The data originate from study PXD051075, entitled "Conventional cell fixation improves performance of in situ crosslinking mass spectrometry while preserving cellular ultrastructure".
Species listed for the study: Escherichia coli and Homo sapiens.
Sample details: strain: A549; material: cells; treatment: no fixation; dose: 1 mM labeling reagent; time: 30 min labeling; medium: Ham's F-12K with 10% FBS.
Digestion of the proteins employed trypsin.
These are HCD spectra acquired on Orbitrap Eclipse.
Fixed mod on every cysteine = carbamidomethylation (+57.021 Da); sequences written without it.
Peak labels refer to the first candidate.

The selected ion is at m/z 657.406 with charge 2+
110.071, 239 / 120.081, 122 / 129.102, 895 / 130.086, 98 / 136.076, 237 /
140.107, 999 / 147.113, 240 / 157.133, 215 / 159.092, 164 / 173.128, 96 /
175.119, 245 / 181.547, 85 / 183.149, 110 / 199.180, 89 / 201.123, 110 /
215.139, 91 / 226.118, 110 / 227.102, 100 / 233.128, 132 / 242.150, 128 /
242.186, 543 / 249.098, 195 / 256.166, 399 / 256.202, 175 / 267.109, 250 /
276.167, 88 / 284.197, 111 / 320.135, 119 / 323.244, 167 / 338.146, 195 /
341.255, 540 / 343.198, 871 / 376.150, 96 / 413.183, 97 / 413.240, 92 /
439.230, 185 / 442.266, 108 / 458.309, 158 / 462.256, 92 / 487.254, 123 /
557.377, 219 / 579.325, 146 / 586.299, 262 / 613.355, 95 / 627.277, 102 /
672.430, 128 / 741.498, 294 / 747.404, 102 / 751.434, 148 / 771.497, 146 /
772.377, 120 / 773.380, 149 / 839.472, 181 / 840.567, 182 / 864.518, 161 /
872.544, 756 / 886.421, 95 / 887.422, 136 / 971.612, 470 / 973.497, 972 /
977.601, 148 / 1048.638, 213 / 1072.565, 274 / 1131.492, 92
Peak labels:
- y1, 147.113
- y5, 672.430
- y6, 771.497
- y7, 872.544
- y8, 971.612
- b3, 343.198
- b4, 442.266
- y1-H2O, 129.102
- y1-NH3, 130.086
- y2-H2O, 242.186
- y3-H2O, 341.255
ID: TGK(prop)VTVEK(prop)VIK (probable, 90%)
Mods: propionylation on K3 and propionylation on K8 | Formula: C60H108N14O18 | Intensity explained: 33% | Cleavages seen: 5 of 10 | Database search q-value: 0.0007 | From protein: Plectin (PLEC, Q15149) | Organism: Homo sapiens | Measured neutral mass: 1312.797 Da | Residues whose order the peaks leave open: T1-K3, E7-I10